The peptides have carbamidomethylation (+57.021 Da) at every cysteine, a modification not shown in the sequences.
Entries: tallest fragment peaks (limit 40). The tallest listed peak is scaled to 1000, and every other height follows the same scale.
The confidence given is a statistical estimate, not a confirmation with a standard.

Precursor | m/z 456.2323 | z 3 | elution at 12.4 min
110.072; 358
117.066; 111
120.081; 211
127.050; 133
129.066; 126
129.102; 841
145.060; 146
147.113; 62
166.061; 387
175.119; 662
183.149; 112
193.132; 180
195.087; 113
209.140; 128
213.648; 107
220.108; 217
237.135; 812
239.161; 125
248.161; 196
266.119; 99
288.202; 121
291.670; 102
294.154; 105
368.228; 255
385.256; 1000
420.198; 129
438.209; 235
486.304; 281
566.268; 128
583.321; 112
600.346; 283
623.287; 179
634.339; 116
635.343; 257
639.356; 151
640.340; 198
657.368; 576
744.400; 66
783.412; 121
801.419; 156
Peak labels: 175.12 -> y(1) +R; 288.20 -> y(2) +I; 385.26 -> y(3) +P; 193.13 -> y(3)++; 486.30 -> y(4) +T; 600.35 -> y(5) +N; 657.37 -> y(6) +G; 744.40 -> y(7) +S; 801.42 -> y(8) +G; 237.14 -> b(2) +VH; 294.15 -> b(3) +G; 438.21 -> b(5) +SG; 566.27 -> b(6) +Q; 623.29 -> b(7) +G; 368.23 -> y(3)-NH3; 583.32 -> y(5)-NH3; 291.67 -> y(5)-H2O++; 639.36 -> y(6)-H2O; 640.34 -> y(6)-NH3; 783.41 -> y(8)-H2O; 420.20 -> b(5)-H2O; 209.14 -> a(2); 117.07 -> GS-CO internal; 127.05 -> GS-H2O internal; 145.06 -> GS internal; 195.09 -> HG internal; 110.07 -> imm(H)
Peptide: VHGSGQGSGNTPIR
Confidence in the match: 99%
Next best: none
Theoretical neutral mass: 1365.6749 Da
Precursor mass error: +0.1 ppm
Explained intensity: 71%
Bond coverage: 11 of 13
Protein match: Uncharacterized protein (DPMN_131114, A0A9D4H414)
Location: 85-98
Species: Dreissena polymorpha
Observed mass: 1365.675 Da

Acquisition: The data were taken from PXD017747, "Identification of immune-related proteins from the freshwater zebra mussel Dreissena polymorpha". The sample comes from Dreissena polymorpha. Protein cleavage by trypsin. Recorded on Q Exactive HF.